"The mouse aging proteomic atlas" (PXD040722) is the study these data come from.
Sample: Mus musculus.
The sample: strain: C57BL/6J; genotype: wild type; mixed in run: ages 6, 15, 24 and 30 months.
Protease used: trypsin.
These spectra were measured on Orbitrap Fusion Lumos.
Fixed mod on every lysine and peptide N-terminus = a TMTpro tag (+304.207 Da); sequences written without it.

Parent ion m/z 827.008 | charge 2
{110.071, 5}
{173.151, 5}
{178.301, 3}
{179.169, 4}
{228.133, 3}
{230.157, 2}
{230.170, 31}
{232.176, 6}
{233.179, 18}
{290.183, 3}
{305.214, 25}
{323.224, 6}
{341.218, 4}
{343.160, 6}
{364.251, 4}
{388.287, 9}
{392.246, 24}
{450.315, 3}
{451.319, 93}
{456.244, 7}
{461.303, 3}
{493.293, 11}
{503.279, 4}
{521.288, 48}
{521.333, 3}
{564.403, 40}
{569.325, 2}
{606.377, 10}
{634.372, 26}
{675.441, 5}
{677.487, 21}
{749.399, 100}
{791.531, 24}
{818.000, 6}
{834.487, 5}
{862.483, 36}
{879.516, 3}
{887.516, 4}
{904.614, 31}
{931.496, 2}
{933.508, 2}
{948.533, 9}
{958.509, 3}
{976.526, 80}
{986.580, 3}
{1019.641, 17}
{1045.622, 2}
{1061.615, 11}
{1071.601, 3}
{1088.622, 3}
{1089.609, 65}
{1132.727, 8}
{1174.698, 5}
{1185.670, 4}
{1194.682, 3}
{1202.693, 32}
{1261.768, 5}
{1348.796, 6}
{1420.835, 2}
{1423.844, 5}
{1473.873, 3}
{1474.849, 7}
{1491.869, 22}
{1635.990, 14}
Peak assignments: y1 (451.319); y2 (564.403); y3 (677.487); y4 (791.531); y5 (904.614); y6 (1019.641); y7 (1132.727); y8 (1261.768); b1 (392.246); b2 (521.288); b3 (634.372); b4 (749.399); b5 (862.483); b6 (976.526); b7 (1089.609); b8 (1202.693); b2-18 (503.279); b6-18 (958.509); b7-18 (1071.601); b8-17 (1185.670); a1 (364.251); a2 (493.293); a3 (606.377); a5 (834.487); a6 (948.533); a7 (1061.615); a8 (1174.698); p-18^2 (818.000); internal LN (228.133); internal LNL (341.218); internal DLN (343.160); internal IDLN (456.244); intact tag (305.214)
Best candidate: SEIDLNLIK 99%
PTMs: only the fixed ones
Elemental formula: C62[13C]14H131N13[15N]4O22
Calculated monoisotopic mass: 1652.0006 Da
Explained intensity: 80%
Backbone bonds with an ion: 8 of 8
Source protein: Annexin A8 (Anxa8, O35640)
Protein's organism: Mus musculus
Precursor neutral mass: 1652.001 Da
Order not shown by the fragments: none